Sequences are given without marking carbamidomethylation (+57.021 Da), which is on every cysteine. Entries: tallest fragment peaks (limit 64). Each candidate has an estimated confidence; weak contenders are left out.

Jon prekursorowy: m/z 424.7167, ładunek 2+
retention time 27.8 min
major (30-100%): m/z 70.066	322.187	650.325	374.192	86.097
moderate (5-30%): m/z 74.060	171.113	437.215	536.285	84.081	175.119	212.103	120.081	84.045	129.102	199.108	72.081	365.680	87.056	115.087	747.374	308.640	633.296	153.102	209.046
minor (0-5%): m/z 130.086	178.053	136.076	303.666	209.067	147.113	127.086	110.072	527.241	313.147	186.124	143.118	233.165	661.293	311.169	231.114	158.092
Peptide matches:
1. TPNVDFR [very high]
Mods: none
Formula: C37H57N11O12
Precursor mass error: +0.0 ppm
Explained intensity: 77%
Bonds covered: 6 of 6
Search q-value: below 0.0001
Measured neutral mass: 847.419 Da
Ions assigned: 70.066 P immonium | 72.081 V immonium | 74.060 a1 | 87.056 N immonium | 120.081 F immonium | 158.092 y1-NH3 | 171.113 a2 | 175.119 y1 | 199.108 b2 | 212.103 internal-PN | 311.169 internal-PNV | 313.147 b3 | 322.187 y2 | 365.680 y6-NH3++ | 374.192 y6++ | 437.215 y3 | 527.241 b5 | 536.285 y4 | 633.296 y5-NH3 | 650.325 y5 | 747.374 y6

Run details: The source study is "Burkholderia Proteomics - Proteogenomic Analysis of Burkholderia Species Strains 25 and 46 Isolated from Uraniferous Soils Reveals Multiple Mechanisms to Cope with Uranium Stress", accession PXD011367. Taxon: Burkholderia sp. H5.7(2011). Proteolysis was carried out with trypsin. The instrument used was Q Exactive.